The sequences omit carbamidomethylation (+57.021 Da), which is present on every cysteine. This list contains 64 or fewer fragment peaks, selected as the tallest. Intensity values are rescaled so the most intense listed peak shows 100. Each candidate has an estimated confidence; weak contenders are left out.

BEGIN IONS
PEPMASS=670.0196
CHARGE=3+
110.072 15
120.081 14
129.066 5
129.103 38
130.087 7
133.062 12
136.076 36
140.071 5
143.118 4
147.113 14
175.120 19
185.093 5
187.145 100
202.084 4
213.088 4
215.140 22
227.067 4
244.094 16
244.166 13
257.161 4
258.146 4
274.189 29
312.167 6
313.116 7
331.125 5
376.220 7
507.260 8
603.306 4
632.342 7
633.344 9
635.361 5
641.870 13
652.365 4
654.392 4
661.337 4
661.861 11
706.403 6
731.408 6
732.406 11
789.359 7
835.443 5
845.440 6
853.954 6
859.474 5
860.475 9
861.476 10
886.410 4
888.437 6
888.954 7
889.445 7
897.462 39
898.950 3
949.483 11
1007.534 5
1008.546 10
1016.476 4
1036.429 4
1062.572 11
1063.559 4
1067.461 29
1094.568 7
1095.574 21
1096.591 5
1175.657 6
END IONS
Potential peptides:
* TLSSNSDKLLNEAKMTQK (very strong)
Chemical formula: C83H146N24O31S; Calculated monoisotopic mass: 2007.0307 Da; Precursor error: +3.1 ppm; Intensity explained: 44%; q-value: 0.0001; From protein: Laminin subunit alpha-3 (LAMA3, Q16787); Location: 2218-2235; Precursor neutral mass: 2007.037 Da; Order not fixed by the main ion series: T1-L2, S4-D7, T16-Q17
Labelled peaks: y1 +K (147.113); y3 +TQ (376.220); y4 +M (507.260); y5 +K (635.361); y6 +A (706.403); y7 +E (835.443); y8 +N (949.483); y9 +L (1062.572); y10 +L (1175.657); y11(2+) +K (652.365); y15(2+) (853.954); y16(2+) +S (897.462); b2 +TL (215.140); y1-H2O (129.103); y1-NH3 (130.087); y2-H2O (257.161); y2-NH3 (258.146); y15-NH3(2+) (845.440); y16-H2O(2+) (888.437); y16-NH3(2+) (888.954); a2 (187.145)

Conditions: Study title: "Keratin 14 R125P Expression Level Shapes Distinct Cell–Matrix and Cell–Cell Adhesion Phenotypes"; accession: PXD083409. In terms of species, the sample is from Homo sapiens. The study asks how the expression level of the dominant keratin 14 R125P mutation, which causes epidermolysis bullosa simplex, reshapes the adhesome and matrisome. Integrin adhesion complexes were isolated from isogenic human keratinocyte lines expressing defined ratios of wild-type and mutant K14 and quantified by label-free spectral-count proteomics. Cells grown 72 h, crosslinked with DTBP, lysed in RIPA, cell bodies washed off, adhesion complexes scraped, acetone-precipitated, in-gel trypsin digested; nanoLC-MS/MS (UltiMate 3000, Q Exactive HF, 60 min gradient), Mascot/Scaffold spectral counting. Sample conditions: material: integrin adhesion complexes from keratinocytes; time: 72 h culture; extract: DTBP-crosslinked integrin adhesion complex isolation, in-gel trypsin digestion. Digestion protease: trypsin. The peptides were measured on Q Exactive HF.